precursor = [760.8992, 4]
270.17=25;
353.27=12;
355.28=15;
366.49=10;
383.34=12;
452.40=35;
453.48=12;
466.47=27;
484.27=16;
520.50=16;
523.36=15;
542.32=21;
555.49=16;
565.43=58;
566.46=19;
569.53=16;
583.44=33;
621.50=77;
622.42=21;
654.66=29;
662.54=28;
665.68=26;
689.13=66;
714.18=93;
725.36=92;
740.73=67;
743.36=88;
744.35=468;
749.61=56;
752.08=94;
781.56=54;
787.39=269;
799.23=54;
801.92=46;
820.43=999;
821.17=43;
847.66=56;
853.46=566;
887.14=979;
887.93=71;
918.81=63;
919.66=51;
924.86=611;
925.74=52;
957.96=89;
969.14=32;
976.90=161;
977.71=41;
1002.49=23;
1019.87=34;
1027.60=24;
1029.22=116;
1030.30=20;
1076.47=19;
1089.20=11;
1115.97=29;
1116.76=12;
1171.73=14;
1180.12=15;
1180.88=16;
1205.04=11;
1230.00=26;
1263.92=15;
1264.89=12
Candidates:
* IGVLTVVEGSTDEEAAR(+10.01)DVAM(+15.99)HIAAINPK(+8.01): 0.80
* IGVLTVVEGSTDEEAAR(+10.01)DVAMH(+15.99)IAAINPK(+8.01): 0.05
Protein match: Elongation factor Ts (tsf, A6QGF7) | Protein positions: 163-191
Ions assigned, taking the likeliest candidate:
270.17=25 <b3+>;
353.27=12 <?>;
355.28=15 <?>;
366.49=10 <?>;
383.34=12 <?>;
452.40=35 <?>;
453.48=12 <?>;
466.47=27 <?>;
484.27=16 <?>;
520.50=16 <?>;
523.36=15 <?>;
542.32=21 <?>;
555.49=16 <?>;
565.43=58 <b6-H2O+>;
566.46=19 <b6-H2O+ isotope>;
569.53=16 <?>;
583.44=33 <b6+>;
621.50=77 <y6+>;
622.42=21 <y6+ isotope>;
654.66=29 <?>;
662.54=28 <y18+++>;
665.68=26 <?>;
689.13=66 <?>;
714.18=93 <?>;
725.36=92 <y20+++>;
740.73=67 <?>;
743.36=88 <?>;
744.35=468 <y21+++>;
749.61=56 <?>;
752.08=94 <?>;
781.56=54 <?>;
787.39=269 <y22+++>;
799.23=54 <?>;
801.92=46 <?>;
820.43=999 <y23+++>;
821.17=43 <?>;
847.66=56 <?>;
853.46=566 <y8-H2O+ or y24+++>;
887.14=979 <y25+++>;
887.93=71 <?>;
918.81=63 <?>;
919.66=51 <?>;
924.86=611 <y26+++>;
925.74=52 <?>;
957.96=89 <y27+++>;
969.14=32 <?>;
976.90=161 <b19++ or y28+++>;
977.71=41 <?>;
1002.49=23 <?>;
1019.87=34 <?>;
1027.60=24 <?>;
1029.22=116 <?>;
1030.30=20 <?>;
1076.47=19 <?>;
1089.20=11 <?>;
1115.97=29 <?>;
1116.76=12 <?>;
1171.73=14 <?>;
1180.12=15 <?>;
1180.88=16 <?>;
1205.04=11 <?>;
1230.00=26 <?>;
1263.92=15 <?>;
1264.89=12 <?>

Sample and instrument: Sample origin: Staphylococcus aureus subsp. aureus str. Newman. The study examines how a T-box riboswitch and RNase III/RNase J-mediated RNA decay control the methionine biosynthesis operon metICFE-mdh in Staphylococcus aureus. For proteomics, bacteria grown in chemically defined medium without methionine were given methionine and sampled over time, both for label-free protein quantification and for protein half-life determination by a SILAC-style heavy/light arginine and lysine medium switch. The sample was digested using trypsin. Fragments were measured at unit resolution, so match them within 0.5 m/z.